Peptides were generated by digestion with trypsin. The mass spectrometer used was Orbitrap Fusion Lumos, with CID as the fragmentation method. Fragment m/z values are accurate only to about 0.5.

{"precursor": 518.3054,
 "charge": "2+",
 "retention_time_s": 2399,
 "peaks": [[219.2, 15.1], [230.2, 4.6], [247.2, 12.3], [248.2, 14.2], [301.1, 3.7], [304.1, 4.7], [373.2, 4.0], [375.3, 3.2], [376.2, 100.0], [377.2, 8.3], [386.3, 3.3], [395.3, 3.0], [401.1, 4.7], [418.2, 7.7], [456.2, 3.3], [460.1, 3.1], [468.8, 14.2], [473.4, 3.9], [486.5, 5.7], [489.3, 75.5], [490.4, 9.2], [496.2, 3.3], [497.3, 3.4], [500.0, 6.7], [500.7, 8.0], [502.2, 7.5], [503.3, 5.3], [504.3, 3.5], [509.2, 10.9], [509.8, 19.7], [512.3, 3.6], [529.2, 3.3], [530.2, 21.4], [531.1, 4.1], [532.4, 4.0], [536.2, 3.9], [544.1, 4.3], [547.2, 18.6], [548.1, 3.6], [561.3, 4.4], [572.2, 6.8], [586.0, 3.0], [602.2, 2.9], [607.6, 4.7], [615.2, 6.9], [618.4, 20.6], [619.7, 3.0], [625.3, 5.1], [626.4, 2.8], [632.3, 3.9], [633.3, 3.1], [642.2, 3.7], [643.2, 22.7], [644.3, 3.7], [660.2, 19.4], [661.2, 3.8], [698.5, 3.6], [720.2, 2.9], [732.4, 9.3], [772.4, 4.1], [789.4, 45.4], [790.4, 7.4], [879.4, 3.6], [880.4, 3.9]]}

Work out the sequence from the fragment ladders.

Precursor m/z = 518.3054, charge = 2+, neutral mass = 1034.596 Da.

With water plus a proton (19.018) as the starting point, the y ladder from the C-terminus reads:
y1 376.2: +357.2 = K(+229.16)
y2 489.3: +113.1 = L/I
y3 618.4: +129.1 = E
y4 732.4: +114.0 = N
y5 789.4: +57.0 = G
Whole peptide (MH+) minus the last y ion: 246.2 = possibly D + M, or F + V, or M(+15.99) + V

b ions: N-terminus first, starting mass one proton (1.007):
b2 247.2: +246.2 = possibly D + M, or F + V, or M(+15.99) + V
b3 304.1: +56.9 = G
b4 418.2: +114.1 = N
b5 547.2: +129.0 = E
b6 660.2: +113.0 = L/I
Remainder from the last b ion to MH+ minus water: 357.4 = K(+229.16)

Together the steps give [gap 246.2]GNELK(+229.16), with each open stretch written as its mass. L is written for L/I.

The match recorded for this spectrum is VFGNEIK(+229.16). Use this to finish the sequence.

246.2 = VF (calculated 246.137)
Whole peptide: calculated 1034.596 Da, measured 1034.596.

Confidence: 0.99
Explained peaks: [(376.2, "y1"), (489.3, "y2"), (618.4, "y3"), (732.4, "y4"), (789.4, "y5"), (468.8, "y6++"), (247.2, "b2"), (304.1, "b3"), (418.2, "b4"), (547.2, "b5"), (660.2, "b6"), (772.4, "y5-NH3"), (401.1, "b4-NH3"), (529.2, "b5-H2O"), (530.2, "b5-NH3"), (642.2, "b6-H2O"), (643.2, "b6-NH3"), (219.2, "a2"), (509.2, "p-H2O++"), (377.2, "y1 M+1"), (490.4, "y2 M+1"), (531.1, "b5-NH3 M+1"), (548.1, "b5 M+1"), (644.3, "b6-NH3 M+1"), (661.2, "b6 M+1"), (790.4, "y5 M+1")]